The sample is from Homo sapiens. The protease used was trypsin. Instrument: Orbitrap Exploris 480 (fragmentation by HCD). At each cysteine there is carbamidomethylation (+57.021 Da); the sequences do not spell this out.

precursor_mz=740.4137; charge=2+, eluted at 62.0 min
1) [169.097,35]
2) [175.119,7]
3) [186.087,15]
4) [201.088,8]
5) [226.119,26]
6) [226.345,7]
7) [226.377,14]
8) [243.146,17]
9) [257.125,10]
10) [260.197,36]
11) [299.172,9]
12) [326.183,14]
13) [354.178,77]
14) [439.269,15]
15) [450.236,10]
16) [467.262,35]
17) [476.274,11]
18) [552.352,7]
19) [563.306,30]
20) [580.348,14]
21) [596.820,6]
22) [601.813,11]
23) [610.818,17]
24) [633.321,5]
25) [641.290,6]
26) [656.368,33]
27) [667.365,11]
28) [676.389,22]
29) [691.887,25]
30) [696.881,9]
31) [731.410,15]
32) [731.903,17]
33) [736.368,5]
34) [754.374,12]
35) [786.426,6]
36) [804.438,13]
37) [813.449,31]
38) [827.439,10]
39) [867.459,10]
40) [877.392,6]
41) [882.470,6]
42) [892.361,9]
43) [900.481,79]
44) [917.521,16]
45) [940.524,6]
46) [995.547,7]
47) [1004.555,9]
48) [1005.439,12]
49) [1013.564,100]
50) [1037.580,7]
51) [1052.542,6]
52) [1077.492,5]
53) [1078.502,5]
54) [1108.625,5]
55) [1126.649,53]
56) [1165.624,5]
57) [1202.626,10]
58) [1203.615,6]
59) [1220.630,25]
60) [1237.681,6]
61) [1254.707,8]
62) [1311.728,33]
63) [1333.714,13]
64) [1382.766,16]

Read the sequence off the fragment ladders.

With m/z 740.4137 and charge 2+, the precursor has a neutral mass of 1478.813 Da.

y-ion ladder, read starting at the C-terminus, from H2O plus a proton (19.018):
y2 260.197: +241.179 = a gap consistent with K + L/I
y4 476.274: +216.077 = a gap consistent with D + T, or E + S
y5 563.306: +87.032 = S
y6 676.389: +113.083 = L/I
y7 813.449: +137.060 = H
y8 900.481: +87.032 = S
y9 1013.564: +113.083 = L/I
y10 1126.649: +113.085 = L/I
y11 1254.707: +128.058 = Q
y12 1311.728: +57.021 = G
y13 1382.766: +71.038 = A
Last y ion to whole peptide (MH+): 97.05 = P

Here is the b series, read from the N-terminus and starting from a proton (1.007):
b2 169.097: +168.090 = a gap consistent with A + P
b3 226.119: +57.022 = G
b4 354.178: +128.059 = Q
b5 467.262: +113.084 = L/I
b6 580.348: +113.086 = L/I
b8 804.438: +224.090 = a gap consistent with H + S
b9 917.521: +113.083 = L/I
b10 1004.555: +87.034 = S
b12 1220.630: +216.075 = a gap consistent with D + T, or E + S
b13 1333.714: +113.084 = L/I
Gap from the last b ion to MH+ - H2O: 128.10 = K

Result: PAGQLLSHLS[gap 216.075]LK, incomplete where a mass is shown. L is written for L/I.

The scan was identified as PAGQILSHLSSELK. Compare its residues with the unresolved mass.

- SE: calculated 216.075, observed 216.075
Whole peptide: calculated 1478.809 Da, measured 1478.813.

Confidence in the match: 99%
Marked peaks:
260.20	y2
476.27	y4
563.31	y5
676.39	y6
813.45	y7
900.48	y8
1013.56	y9
1126.65	y10
1254.71	y11
1311.73	y12
656.37	y12²⁺
1382.77	y13
691.89	y13²⁺
169.10	b2
226.12	b3
354.18	b4
467.26	b5
580.35	b6
804.44	b8
917.52	b9
1004.56	b10
1220.63	b12
610.82	b12²⁺
1333.71	b13
882.47	y8-H2O
995.55	y9-H2O
1237.68	y11-NH3
450.24	b5-NH3
786.43	b8-H2O
1202.63	b12-H2O
601.81	b12-H2O²⁺
326.18	a4
439.27	a5
552.35	a6
731.41	prec-H2O²⁺
731.90	prec-NH3²⁺
186.09	internal-GQ
257.13	internal-AGQ
299.17	internal-GQI